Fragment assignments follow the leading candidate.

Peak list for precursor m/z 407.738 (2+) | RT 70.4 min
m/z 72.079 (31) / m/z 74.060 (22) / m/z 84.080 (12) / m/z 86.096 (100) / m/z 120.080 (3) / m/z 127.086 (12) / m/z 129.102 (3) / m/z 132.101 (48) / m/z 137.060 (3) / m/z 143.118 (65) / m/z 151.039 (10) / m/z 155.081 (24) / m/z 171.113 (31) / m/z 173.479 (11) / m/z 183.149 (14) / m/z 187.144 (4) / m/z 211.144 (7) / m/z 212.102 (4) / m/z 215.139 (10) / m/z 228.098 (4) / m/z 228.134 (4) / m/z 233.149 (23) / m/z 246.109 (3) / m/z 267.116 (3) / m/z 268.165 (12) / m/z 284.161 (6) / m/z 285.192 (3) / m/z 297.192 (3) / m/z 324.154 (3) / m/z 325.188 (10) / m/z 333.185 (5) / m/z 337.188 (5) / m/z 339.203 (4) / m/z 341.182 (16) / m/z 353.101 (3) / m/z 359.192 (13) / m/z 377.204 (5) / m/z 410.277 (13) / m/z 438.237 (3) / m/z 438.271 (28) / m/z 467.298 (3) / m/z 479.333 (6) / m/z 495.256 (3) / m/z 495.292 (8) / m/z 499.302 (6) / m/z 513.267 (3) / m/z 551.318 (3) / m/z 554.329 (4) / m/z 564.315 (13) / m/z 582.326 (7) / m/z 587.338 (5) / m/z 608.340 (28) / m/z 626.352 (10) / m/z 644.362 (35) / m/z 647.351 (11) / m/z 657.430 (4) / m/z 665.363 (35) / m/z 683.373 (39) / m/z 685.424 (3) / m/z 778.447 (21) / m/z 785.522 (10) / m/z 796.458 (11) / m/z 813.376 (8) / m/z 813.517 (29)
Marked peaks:
- y1, 132.101
- y2, 233.149
- y4, 377.204
- y6, 587.338
- y7, 644.362
- b2, 171.113
- b3, 228.134
- b4, 325.188
- b5, 438.271
- b6, 495.292
- b7, 582.326
- b8, 683.373
- y2-18, 215.139
- y4-18, 359.192
- y7-18, 626.352
- b7-18, 564.315
- b8-18, 665.363
- a2, 143.118
- a4, 297.192
- a5, 410.277
- a6, 467.298
- a7, 554.329
- int(GP-28), 127.086
- int(GP), 155.081
- int(PL-28), 183.149
- int(PL), 211.144
- int(GST-18), 228.098
- int(GST), 246.109
- int(GPL), 268.165
- imm. V, 72.079
- imm. T, 74.060
- imm. L/I, 86.096
First choice: AVGPLGSTI
Chance of being right: 99%
Next best: none
Modifications: none
Chemical formula: C36H63N9O12
Theoretical neutral mass: 813.4596 Da
Explained intensity: 72%
Bond coverage: 7 of 8
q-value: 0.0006
Taxon: Homo sapiens
Precursor neutral mass: 813.461 Da

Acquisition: The analysed material came from Homo sapiens. Conditions of this sample: run type: fraction series; strain: SK-N-MC expressing HLA-A*02:01; material: cells; health: Ewing sarcoma; treatment: untreated; extract: HLA class I peptides (bb7.2 immunoprecipitation); fraction: 10. Protease: none. The instrument in this experiment was Orbitrap Fusion.